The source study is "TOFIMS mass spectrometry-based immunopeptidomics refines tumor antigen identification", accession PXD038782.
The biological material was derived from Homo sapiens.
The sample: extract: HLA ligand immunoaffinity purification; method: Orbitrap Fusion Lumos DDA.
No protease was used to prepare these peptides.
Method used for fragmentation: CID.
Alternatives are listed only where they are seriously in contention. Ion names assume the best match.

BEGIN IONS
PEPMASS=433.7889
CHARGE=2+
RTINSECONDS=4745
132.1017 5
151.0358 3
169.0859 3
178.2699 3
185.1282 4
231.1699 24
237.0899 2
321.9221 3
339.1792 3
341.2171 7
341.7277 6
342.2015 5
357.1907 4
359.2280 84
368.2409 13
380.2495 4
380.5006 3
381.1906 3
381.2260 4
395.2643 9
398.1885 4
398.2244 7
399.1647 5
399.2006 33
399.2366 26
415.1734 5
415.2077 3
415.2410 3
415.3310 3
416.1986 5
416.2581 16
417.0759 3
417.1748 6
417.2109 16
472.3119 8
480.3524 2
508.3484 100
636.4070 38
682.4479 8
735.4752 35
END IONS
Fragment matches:
y1	132.1017
y2	231.1699
y3	359.2280
y4	472.3119
y6	682.4479
b2	185.1282
b4	395.2643
b5	508.3484
b6	636.4070
b7	735.4752
y3-H2O	341.2171
y3-NH3	342.2015
a5	480.3524
Top hit: LAPLIQVI
Probability correct: 99%
Other possibilities: none in contention
Mods: none
Elemental formula: C42H75N9O10
Cleavages seen: 5 of 7
Precursor neutral mass: 865.563 Da